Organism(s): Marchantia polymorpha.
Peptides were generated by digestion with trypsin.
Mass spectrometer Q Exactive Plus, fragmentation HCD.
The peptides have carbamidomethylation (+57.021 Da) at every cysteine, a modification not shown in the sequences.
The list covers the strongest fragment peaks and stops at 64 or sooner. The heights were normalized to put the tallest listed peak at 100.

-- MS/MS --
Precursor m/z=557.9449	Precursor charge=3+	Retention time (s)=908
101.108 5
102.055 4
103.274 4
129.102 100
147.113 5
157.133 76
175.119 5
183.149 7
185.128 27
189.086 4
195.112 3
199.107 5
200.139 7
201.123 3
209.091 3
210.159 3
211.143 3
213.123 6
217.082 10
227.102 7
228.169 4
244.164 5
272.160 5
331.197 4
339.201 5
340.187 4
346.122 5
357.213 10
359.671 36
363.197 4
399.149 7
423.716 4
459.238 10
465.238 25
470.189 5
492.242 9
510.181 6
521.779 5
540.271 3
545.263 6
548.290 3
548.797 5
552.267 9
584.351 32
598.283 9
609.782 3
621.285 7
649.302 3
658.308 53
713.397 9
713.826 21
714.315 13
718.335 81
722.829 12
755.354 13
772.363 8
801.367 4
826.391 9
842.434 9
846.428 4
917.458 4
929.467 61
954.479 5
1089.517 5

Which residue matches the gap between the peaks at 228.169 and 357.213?
The step is 129.044; glutamate (E) has residue mass 129.043 and matches it.

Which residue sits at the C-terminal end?
Arginine, symbol R.

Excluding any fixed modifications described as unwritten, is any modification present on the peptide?
Nope.

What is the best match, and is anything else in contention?
KVEPEGDAKPEETSR
Estimated probability: 0.99

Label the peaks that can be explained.
101.108 a1, 102.055 imm E, 175.119 y1, 189.086 int(TS), 199.107 int(EP-CO), 200.139 int(AK), 209.091 int(EP-H2O), 210.159 b2-H2O, 211.143 b2-NH3, 227.102 int(EP), 228.169 b2, 339.201 b3-H2O, 340.187 b3-NH3, 357.213 b3, 359.671 y6 2+, 363.197 y3, 399.149 int(PEGD), 423.716 y7 2+, 459.238 y8 2+, 470.189 int(PEGDA), 492.242 y4, 545.263 y10 2+, 552.267 precursor-NH3 3+, 598.283 int(PEGDAK), 609.782 y11 2+, 621.285 y5, 649.302 y12-H2O 2+, 658.308 y12 2+, 713.826 y13-H2O 2+, 714.315 y13-NH3 2+, 718.335 y6, 722.829 y13 2+, 755.354 b7, 772.363 y14 2+, 826.391 b8, 846.428 y7, 917.458 y8, 954.479 b9, 1089.517 y10

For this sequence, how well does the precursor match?
The mass error is +1.0 ppm, as the calculated m/z is 557.9443.